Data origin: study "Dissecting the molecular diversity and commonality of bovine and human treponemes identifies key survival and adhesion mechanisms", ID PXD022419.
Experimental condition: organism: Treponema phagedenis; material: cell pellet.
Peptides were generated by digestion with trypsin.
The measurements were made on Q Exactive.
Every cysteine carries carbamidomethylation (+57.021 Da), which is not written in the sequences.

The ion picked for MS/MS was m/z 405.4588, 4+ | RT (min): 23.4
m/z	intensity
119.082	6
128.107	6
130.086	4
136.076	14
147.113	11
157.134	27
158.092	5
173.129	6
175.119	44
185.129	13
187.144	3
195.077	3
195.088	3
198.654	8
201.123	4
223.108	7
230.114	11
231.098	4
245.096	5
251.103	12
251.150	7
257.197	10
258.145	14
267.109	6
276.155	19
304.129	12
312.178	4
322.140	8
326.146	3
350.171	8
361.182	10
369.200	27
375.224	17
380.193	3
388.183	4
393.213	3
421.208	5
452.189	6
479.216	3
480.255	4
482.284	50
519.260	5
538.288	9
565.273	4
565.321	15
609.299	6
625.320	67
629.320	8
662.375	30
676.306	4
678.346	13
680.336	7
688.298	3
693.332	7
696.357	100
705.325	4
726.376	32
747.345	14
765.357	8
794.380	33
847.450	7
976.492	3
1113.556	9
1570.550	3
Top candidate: VTQLHEANPM(ox)LGHR - near certain, 99%
Mods: oxidation on M10
Molecular formula: C68H111N23O21S
Monoisotopic mass: 1617.8046 Da
Explained intensity: 32%
Precursor neutral mass: 1617.806 Da
Identified fragments:
119.082	6	none
128.107	6	none
130.086	4	none
136.076	14	none
147.113	11	none
157.134	27	none
158.092	5	y1-NH3
173.129	6	a2
175.119	44	y1
185.129	13	none
187.144	3	none
195.077	3	none
195.088	3	none
198.654	8	none
201.123	4	b2
223.108	7	none
230.114	11	none
231.098	4	none
245.096	5	none
251.103	12	none
251.150	7	none
257.197	10	none
258.145	14	none
267.109	6	none
276.155	19	none
304.129	12	none
312.178	4	y2
322.140	8	none
326.146	3	none
350.171	8	none
361.182	10	none
369.200	27	y3
375.224	17	none
380.193	3	internal-LHE
388.183	4	none
393.213	3	none
421.208	5	none
452.189	6	internal-HEAN
479.216	3	none
480.255	4	internal-TQLH
482.284	50	y4
519.260	5	none
538.288	9	none
565.273	4	none
565.321	15	y5-CH4SO
609.299	6	none
625.320	67	none
629.320	8	y5
662.375	30	y6-CH4SO
676.306	4	none
678.346	13	none
680.336	7	none
688.298	3	none
693.332	7	none
696.357	100	none
705.325	4	none
726.376	32	y6
747.345	14	none
765.357	8	none
794.380	33	none
847.450	7	y8-CH4SO
976.492	3	y9-CH4SO
1113.556	9	y10-CH4SO
1570.550	3	none